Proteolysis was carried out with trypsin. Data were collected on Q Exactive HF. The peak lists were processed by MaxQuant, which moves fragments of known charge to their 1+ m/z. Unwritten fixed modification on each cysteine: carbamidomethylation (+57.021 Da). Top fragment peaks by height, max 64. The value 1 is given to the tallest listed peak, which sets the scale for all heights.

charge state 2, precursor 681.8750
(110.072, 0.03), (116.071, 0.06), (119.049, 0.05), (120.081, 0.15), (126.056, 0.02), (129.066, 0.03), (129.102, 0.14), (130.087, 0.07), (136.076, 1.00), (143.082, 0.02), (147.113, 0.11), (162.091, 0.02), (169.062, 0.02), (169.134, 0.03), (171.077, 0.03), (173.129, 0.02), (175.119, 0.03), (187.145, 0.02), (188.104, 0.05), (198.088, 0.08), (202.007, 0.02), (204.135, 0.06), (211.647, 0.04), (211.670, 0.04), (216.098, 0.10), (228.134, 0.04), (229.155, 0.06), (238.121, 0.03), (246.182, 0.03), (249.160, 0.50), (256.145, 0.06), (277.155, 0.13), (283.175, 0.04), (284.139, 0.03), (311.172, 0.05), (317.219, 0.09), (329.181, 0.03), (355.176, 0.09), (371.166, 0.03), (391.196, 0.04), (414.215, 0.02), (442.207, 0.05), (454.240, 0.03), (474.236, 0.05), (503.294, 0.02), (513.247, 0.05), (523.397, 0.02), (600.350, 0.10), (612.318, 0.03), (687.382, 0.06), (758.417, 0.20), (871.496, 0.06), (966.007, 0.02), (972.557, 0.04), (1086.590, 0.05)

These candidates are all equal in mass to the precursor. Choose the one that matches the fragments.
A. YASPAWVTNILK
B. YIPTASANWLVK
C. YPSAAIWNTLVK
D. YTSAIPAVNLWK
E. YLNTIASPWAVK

E (YLNTIASPWAVK).

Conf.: 99%
Peaks accounted for: 129.10: y1-H2O, 130.09: y1-NH3, 136.08: Y immonium, 147.11: y1, 188.10: int NT-CO, 198.09: int NT-H2O, 216.10: int NT, 228.13: int LN, 229.16: y2-NH3, 246.18: y2, 249.16: a2, 256.15: int PW-CO, 277.16: b2, 284.14: int PW, 311.17: int LNT-H2O, 317.22: y3, 329.18: int LNT, 355.18: int PWA, 391.20: b3, 442.21: int ASPW, 474.24: b4-H2O, 503.29: y4, 600.35: y5, 687.38: y6, 758.42: y7, 871.50: y8, 972.56: y9, 1086.59: y10